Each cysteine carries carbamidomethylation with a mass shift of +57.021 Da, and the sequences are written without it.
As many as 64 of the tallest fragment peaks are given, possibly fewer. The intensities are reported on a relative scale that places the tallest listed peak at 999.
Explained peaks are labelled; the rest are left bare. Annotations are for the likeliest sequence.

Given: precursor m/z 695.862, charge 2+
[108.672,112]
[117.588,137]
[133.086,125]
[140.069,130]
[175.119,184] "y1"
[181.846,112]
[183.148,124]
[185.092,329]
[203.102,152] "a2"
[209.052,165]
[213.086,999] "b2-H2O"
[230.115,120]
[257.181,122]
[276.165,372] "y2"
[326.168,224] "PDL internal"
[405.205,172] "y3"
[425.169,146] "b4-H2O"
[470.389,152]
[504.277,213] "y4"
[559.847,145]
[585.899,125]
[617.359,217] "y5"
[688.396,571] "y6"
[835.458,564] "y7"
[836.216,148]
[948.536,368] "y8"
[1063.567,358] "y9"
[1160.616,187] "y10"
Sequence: ETPDLFALVETR
Assignment confidence: 0.99
Calculated monoisotopic mass: 1389.7140 Da
Source protein: Transcriptional regulator (NITMOv2_3851, A0A0K2GH03)
Residues: 124-135
Species: Nitrospira moscoviensis
Observed mass: 1389.709 Da

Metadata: Sample: Nitrospira moscoviensis. Conditions of this sample: run type: fraction series; strain: M-1; genome: NZ_CP011801.1; material: cells; medium: NOB mineral salts medium with nitrite; setting: membrane bioreactor, steady state; extract: soluble protein fraction, high pH reversed-phase fractionated; fraction: high pH fraction 5. Cleavage enzyme: trypsin. Instrument: Q Exactive.